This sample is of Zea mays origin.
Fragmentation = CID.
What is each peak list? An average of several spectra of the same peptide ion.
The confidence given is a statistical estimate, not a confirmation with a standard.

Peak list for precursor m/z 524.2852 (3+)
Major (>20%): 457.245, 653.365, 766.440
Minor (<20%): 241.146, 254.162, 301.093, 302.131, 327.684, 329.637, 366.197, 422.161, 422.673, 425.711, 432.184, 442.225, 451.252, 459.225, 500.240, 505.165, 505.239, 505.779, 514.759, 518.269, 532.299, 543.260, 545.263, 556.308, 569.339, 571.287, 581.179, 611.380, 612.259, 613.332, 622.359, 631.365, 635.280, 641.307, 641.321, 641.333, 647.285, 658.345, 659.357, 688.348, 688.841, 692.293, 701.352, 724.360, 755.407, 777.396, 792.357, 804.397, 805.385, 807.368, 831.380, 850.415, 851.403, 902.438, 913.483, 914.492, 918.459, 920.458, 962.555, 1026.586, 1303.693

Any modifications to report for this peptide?
Yes, record oxidation on M7.

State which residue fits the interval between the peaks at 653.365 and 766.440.
The residue matching the gap of 113.075 is leucine or isoleucine (L/I), residue mass 113.084.

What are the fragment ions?
457.25 → y4
556.31 → y5 +V
653.37 → y6 +P
766.44 → y7 +L
913.48 → y8 +M[+15.9949]
1026.59 → y9 +L
1303.69 → y11 +NY
545.26 → b5
658.35 → b6 +L
805.39 → b7 +M[+15.9949]
918.46 → b8 +L
254.16 → y2-H2O
962.56 → y9-CH4SO
641.33 → b6-NH3
777.40 → a7
518.27 → p-H2O+++
432.18 → int GPNY
635.28 → int PNYLM[+15.9949]
659.36 → b6 isotope

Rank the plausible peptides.
LGPNYLM[+15.9949]LPVNAPR, 0.99